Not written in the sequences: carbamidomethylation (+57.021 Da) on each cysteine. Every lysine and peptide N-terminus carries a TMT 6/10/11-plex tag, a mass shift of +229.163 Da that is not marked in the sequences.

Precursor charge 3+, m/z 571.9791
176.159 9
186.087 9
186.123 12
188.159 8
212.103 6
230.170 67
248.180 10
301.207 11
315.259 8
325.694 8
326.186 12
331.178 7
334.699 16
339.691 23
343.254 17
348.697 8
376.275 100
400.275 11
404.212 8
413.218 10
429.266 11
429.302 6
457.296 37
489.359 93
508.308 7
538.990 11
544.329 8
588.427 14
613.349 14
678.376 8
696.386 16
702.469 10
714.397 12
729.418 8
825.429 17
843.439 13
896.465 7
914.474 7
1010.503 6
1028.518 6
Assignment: LNSS(+79.97)TEANVIK
Assignment confidence: tentative, 60%
Competing matches: LNSST(+79.97)EANVIK (speculative, 35%)
Peak annotations (top candidate): 376.275 -> y1, 489.359 -> y2, 230.170 -> intact tag, 457.296 -> b2, 343.254 -> b1, 613.349 -> b4-98, 588.427 -> y3, 843.439 -> b6-98, 714.397 -> b5-98, 702.469 -> y4, 186.087 -> internal AN, 315.259 -> a1, 544.329 -> b3, 914.474 -> b7-98, 429.302 -> a2, 1028.518 -> b8-98

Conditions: Sample origin: Homo sapiens. Sample details: material: biliary tract cancer cells; strain: KKU-100; time: 30 min; extract: Fe(III)-IMAC phosphopeptide enrichment. Digestion: trypsin. The mass spectrometer used for acquisition was Q Exactive.